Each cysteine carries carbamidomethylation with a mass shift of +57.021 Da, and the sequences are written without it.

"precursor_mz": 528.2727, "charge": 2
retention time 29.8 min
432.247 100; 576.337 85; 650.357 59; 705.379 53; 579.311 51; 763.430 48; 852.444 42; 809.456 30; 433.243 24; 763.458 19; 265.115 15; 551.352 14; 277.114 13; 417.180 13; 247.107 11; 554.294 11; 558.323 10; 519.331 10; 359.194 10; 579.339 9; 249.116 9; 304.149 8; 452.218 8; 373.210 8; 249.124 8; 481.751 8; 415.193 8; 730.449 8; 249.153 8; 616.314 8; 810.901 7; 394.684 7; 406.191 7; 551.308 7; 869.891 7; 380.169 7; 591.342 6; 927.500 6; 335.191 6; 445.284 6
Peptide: EYLAFPTSK 99%
Chemical formula: C50H74N10O15
Matched intensity: 38%
Observed mass: 1054.531 Da
Explained peaks: 265.12 = a2, 335.19 = y3, 373.21 = y7-18(2+), 406.19 = b3, 432.25 = y4, 579.31 = y5, 650.36 = y6, 763.43 = y7

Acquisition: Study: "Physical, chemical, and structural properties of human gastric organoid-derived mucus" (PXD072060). The study's record names Homo sapiens and Sus scrofa domesticus. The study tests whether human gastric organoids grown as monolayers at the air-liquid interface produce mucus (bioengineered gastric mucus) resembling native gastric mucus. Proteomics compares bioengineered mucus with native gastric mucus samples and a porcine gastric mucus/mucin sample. Digestion was done with trypsin. The instrument used was Bruker Daltonics timsTOF series.